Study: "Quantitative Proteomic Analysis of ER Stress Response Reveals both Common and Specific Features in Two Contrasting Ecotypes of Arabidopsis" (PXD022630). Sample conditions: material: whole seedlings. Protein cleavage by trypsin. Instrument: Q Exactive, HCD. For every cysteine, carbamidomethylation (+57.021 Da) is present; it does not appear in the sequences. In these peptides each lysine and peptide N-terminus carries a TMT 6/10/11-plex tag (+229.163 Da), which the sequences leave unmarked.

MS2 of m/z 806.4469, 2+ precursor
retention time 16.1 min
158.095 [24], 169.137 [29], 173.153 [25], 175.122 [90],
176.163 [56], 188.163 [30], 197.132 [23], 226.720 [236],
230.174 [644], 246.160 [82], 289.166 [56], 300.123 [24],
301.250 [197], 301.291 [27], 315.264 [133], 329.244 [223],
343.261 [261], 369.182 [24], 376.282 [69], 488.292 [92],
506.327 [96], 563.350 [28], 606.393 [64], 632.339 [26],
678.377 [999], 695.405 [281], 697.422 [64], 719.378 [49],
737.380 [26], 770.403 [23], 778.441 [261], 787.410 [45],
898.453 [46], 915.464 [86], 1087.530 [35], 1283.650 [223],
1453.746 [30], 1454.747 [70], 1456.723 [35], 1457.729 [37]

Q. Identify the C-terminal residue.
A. The residue is arginine (R).

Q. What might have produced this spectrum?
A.
* VPVGDQPSDIEAR, 0.99

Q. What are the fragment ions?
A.
| m/z | ion |
|---|---|
| 158.10 | y1-NH3 |
| 175.12 | y1 |
| 230.17 | whole tag |
| 246.16 | y2 |
| 300.12 | int(PSD) |
| 301.25 | a1 |
| 329.24 | b1 |
| 369.18 | int(PVGD) |
| 488.29 | y4 |
| 697.42 | b5 |
| 787.41 | y7 |
| 898.45 | y8-NH3 |
| 915.46 | y8 |
| 1087.53 | y10 |
| 1283.65 | y12 |

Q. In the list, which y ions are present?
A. y1, y2, y4, y7, y8, y10 and y12.

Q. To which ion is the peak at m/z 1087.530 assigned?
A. The m/z 1087.530 peak is y10, meaning the last 10 residues (GDQPSDIEAR), charge 1+.